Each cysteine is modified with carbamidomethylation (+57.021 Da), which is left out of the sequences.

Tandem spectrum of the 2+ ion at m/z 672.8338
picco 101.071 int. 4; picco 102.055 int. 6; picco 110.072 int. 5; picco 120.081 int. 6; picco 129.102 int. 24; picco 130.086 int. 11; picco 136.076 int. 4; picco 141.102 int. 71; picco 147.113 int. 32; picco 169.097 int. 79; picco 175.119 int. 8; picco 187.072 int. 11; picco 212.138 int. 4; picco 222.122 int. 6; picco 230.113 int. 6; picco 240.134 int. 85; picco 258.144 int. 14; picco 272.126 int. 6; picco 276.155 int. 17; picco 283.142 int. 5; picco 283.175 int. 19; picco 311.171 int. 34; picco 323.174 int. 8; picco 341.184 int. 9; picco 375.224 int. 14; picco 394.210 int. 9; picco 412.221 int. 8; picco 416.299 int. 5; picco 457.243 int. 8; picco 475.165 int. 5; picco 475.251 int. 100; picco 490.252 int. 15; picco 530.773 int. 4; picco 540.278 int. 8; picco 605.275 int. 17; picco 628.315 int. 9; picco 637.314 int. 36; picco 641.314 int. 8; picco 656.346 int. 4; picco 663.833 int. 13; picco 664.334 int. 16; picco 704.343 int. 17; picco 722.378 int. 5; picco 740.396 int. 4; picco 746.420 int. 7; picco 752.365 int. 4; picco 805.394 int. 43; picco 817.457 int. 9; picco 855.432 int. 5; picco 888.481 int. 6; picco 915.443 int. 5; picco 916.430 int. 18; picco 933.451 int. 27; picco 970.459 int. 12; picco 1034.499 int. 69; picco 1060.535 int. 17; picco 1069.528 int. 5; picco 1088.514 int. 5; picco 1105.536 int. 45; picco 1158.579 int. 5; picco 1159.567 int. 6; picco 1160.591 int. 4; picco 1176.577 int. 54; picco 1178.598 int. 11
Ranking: {"APAATQTVDDVEK": "99%"}
Modifications: none; Chemical formula: C56H93N15O23; Theoretical neutral mass: 1343.6569 Da; Precursor mass error: -2.8 ppm; Intensity explained: 79%; Order taken from the database: none
Peak assignments: 101.071 = Imm-Q, 102.055 = Imm-E, 129.102 = y1-H2O, 130.086 = y1-NH3, 141.102 = a2, 147.113 = y1, 169.097 = b2, 212.138 = a3, 222.122 = b3-H2O, 230.113 = int. TQ, 240.134 = b3, 258.144 = y2-H2O, 276.155 = y2, 283.175 = a4, 311.171 = b4, 341.184 = int. PAAT, 375.224 = y3, 394.210 = b5-H2O, 412.221 = b5, 490.252 = y4, 540.278 = b6, 605.275 = y5, 628.315 = y12-H2O^2, 637.314 = y12^2, 641.314 = b7, 663.833 = prec-H2O^2, 664.334 = prec-H2O^2 M+1, 704.343 = y6, 722.378 = b8-H2O, 740.396 = b8, 805.394 = y7, 855.432 = b9, 915.443 = y8-H2O, 916.430 = y8-NH3, 933.451 = y8, 970.459 = b10, 1034.499 = y9, 1069.528 = b11, 1088.514 = y10-NH3, 1105.536 = y10, 1158.579 = y11-H2O, 1176.577 = y11
Probable second peptide in the scan: DAVGDAAASGDLRK/2 at m/z 673.34, with 187.072 = b2, 416.299 = y3, 746.420 = y7, 817.457 = y8, 1060.535 = y11

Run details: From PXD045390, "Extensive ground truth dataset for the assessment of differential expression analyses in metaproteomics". Cleaved with trypsin. Peptides were fragmented with HCD and the spectra were recorded on Orbitrap Exploris 480.